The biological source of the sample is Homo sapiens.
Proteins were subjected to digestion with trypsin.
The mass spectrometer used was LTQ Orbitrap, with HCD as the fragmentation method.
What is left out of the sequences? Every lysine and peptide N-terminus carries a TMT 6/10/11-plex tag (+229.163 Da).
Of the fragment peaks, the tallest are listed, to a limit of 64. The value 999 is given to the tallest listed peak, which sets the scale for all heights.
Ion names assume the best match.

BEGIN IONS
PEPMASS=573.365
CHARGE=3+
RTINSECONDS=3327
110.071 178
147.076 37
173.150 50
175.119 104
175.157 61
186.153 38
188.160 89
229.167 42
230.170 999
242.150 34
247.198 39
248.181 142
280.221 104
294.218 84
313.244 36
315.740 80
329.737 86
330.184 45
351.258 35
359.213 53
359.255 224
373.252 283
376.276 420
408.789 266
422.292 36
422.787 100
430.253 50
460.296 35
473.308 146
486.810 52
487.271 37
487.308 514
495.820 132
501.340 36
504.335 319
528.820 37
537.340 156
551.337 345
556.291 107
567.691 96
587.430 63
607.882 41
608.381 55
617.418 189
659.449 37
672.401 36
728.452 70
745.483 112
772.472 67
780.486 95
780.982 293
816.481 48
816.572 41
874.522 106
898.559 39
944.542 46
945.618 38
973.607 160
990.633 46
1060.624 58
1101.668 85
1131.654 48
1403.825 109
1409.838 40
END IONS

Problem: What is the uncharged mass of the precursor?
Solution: Using (m/z − 1.00728) × 3, the mass is 1717.073 Da.

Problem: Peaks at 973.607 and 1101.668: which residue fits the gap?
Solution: Gap: 128.061 | Match: glutamine (Q) | Residue mass: 128.059

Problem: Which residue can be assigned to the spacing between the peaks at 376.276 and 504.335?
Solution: Subtraction gives 128.059, which matches the residue mass of glutamine (Q) (128.059).

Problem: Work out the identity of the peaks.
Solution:
mz,ion
376.276,y_1
504.335,y_2
617.418,y_3
874.522,y_5
1060.624,y_7
1131.654,y_8
587.430,b_1
294.218,b_1^2
329.737,b_2^2
373.252,b_3^2
422.787,b_4^2
973.607,b_5
487.308,b_5^2
1101.668,b_6
551.337,b_6^2
607.882,b_7^2
728.452,y_4-NH3
945.618,a_5
567.691,prec-NH3^3
242.150,internal QL
230.170,intact tag
608.381,b_7^2 isotope

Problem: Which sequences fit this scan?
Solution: KASVEQLQK
Probability: 0.99

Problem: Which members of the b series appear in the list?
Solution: b1, b2, b3, b4, b5, b6 and b7.